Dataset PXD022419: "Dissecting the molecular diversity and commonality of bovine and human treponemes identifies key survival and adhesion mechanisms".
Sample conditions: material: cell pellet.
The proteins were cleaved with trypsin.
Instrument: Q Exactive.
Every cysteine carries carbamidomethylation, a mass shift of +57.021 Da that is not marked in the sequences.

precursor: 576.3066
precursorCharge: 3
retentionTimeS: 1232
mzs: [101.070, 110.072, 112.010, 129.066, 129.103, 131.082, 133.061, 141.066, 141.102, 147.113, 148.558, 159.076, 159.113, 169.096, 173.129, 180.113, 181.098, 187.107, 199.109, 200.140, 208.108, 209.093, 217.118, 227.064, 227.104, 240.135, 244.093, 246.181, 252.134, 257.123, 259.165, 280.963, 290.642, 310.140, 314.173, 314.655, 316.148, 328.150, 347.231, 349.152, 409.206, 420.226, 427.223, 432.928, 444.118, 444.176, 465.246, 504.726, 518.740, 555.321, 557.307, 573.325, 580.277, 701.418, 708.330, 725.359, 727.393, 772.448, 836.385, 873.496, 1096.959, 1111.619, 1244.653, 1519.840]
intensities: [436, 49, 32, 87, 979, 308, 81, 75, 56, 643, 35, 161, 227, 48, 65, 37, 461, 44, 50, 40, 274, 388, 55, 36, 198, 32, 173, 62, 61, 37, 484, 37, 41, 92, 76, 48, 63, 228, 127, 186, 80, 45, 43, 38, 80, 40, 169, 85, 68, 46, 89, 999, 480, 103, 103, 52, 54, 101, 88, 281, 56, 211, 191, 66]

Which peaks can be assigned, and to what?
101.070 [a1] | 129.103 [y1-H2O] | 131.082 [AS-CO internal] | 141.066 [AS-H2O internal] | 141.102 [PA-CO internal] | 147.113 [y1] | 159.076 [AS internal] | 159.113 [SV-CO internal] | 169.096 [PA internal] | 187.107 [SV internal] | 199.109 [PE-CO internal] | 200.140 [AK internal] | 208.108 [b2-H2O] | 209.093 [b2-NH3] | 227.104 [PE internal] | 244.093 [DQ internal] | 246.181 [y2] | 257.123 [QQ internal] | 310.140 [PET-H2O internal] | 328.150 [PET internal] | 347.231 [y3] | 465.246 [b5-H2O] | 555.321 [y5-H2O] | 573.325 [y5] | 580.277 [b6-H2O] | 701.418 [y6] | 708.330 [b7-H2O] | 772.448 [y7] | 836.385 [b8-H2O] | 873.496 [y8] | 1111.619 [y10-H2O] | 1244.653 [y11]

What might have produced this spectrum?
QPASVDQQTAKPETVK (0.99)

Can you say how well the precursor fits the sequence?
The calculated value is m/z 576.3039, and the resulting error is +4.8 ppm.

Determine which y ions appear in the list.
y1, y2, y3, y5, y6, y7, y8 and y11.

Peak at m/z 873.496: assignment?
The ion observed at m/z 873.496 is y8. It represents the last 8 residues (TAKPETVK), charge 1+.

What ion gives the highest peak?
m/z 573.325: y5, the last 5 residues (PETVK), charge 1+.